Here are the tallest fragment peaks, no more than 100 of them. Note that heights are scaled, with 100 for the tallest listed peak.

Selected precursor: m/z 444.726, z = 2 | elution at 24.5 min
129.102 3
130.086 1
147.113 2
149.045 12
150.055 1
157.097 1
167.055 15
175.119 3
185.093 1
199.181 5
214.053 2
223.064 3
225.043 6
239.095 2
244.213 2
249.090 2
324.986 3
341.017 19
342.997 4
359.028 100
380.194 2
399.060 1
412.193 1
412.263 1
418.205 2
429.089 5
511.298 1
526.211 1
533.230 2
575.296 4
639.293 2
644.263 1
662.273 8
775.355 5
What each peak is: 175.119 -> y1 +R; 418.205 -> y3 +QD; 533.230 -> y4 +D; 662.273 -> y5 +E; 775.355 -> y6 +L; 644.263 -> y5-H2O; 199.181 -> a2
First choice: ILEDQDR
Reliability: strong
PTMs: none; Formula: C36H61N11O15; Intensity explained: 12%; Backbone bonds with an ion: 5 of 6; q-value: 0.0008; From protein: Metallo-beta-lactamase family protein (EHI_012600, C4LTP6); Position in protein: 114-120; Taxon: Entamoeba histolytica; Precursor neutral mass: 887.437 Da

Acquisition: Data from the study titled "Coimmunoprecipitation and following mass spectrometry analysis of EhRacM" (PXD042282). Sample organism: Entamoeba histolytica HM-1:IMSS. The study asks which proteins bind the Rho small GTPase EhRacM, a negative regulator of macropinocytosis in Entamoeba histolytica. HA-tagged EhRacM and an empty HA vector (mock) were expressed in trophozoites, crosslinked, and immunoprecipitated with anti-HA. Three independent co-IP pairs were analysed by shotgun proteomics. Recorded for this sample: strain: HM-1:IMSS; material: trophozoites; genotype: empty vector (pEhEx-HA mock); treatment: DSP crosslinking; medium: BIS medium; extract: anti-HA co-immunoprecipitation eluate. Proteins were cut into peptides with trypsin. Mass spectrometer: Orbitrap Fusion Lumos.